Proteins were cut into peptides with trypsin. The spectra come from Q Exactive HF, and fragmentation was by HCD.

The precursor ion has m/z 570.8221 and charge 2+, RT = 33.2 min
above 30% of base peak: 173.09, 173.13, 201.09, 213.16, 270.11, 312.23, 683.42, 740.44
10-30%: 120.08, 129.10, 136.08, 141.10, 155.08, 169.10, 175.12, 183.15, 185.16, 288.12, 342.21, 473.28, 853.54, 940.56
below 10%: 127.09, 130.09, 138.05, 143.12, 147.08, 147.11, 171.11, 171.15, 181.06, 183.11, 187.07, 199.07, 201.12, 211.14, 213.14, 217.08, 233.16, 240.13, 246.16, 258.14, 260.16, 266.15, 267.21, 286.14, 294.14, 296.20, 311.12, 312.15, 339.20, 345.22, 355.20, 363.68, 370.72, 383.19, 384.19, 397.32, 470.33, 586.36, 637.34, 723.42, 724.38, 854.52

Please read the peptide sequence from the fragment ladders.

The precursor has m/z 570.8221 and charge 2+, which gives a neutral mass of 1139.630 Da.

The y ladder begins at 19.018 (water plus a proton) and is read from the C-terminus:
y1 175.12: +156.10 = R
y2 246.16: +71.04 = A
y3 345.22: +99.06 = V
y4 473.28: +128.06 = Q
y5 586.36: +113.08 = L/I
y6 683.42: +97.06 = P
y7 740.44: +57.02 = G
y9 940.56: +200.12 = a gap, perhaps L/I + S, or T + V
Difference between MH+ and the last y ion: 200.08 = a gap, perhaps A + E, or C + P

For the b series, read from the N-terminus and start from a proton (1.007):
b2 201.09: +200.08 = a gap, perhaps A + E
b3 288.12: +87.03 = S

Given the precursor mass, the b ion at 288.12 and the y ion at 740.44 break bonds that are 113.08 apart: L/I

Partial sequence: <200.08>SLGPLQVAR. Each L may be isoleucine.

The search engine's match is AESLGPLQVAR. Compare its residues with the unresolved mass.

AE accounts for the 200.08 gap (calc. 200.080).
Its calculated mass is 1139.630 Da, and the precursor gives 1139.630.

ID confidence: 0.99
Fragment assignments:
  740.44 y7
  683.42 y6
  201.09 b2
  173.09 a2
  270.11 b3-H2O
  173.13 int(SL-CO)
  940.56 y9
  288.12 b3
  175.12 y1
  155.08 int(GP)
  473.28 y4
  342.21 y6^2
  183.15 int(PL-CO)
  370.72 y7^2
  345.22 y3
  258.14 int(SLG)
  246.16 y2
  339.20 int(PLQ)
  171.11 int(LG)
  355.20 int(SLGP)
  201.12 int(SL)
  183.11 int(SL-H2O)
  586.36 y5
  217.08 int(ES)
  127.09 int(GP-CO)
  240.13 int(SLG-H2O)
  199.07 int(ES-H2O)
  143.12 int(LG-CO)
  211.14 int(PL)
  383.19 b4-H2O
  723.42 y7-NH3